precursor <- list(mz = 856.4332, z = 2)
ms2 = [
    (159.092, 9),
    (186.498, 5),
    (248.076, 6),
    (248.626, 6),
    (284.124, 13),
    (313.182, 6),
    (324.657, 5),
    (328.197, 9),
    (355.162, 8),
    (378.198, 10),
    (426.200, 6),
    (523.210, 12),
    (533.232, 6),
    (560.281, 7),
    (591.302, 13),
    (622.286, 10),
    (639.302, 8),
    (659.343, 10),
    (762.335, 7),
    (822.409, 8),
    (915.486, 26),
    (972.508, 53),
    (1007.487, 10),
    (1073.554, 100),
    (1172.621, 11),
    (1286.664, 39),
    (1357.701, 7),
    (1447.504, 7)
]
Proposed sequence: GPEAANVTGPAGVNVSGSK
ID confidence: high
Modified residues: none | Formula: C71H118N22O27 | Monoisotopic mass: 1710.8537 Da | Intensity explained: 76% | Backbone bonds with an ion: 9 of 18 | Measured neutral mass: 1710.852 Da | Residues whose order the peaks leave open: G1-E3, P10-V13, N14-V15, S16-K19
Fragment annotation:
b3 284.124
b4 355.162
y4 378.198
b5 426.200
b6-NH3 523.210
y6 591.302
b7-NH3 622.286
b7 639.302
y10 915.486
y11 972.508
y12 1073.554
y13 1172.621
y14 1286.664
y15 1357.701

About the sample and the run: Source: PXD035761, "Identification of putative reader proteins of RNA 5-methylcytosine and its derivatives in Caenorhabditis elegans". Taxonomy: Caenorhabditis elegans. Conditions of this sample: material: whole worm lysate, RNA bait pulldown; time: gravid adult; medium: NGM plates with E. coli HB101. Peptides were produced with trypsin as the protease. MS used: Q Exactive. These are deconvoluted peaks, so an ion of higher charge, the precursor included, can appear at its 1+ m/z.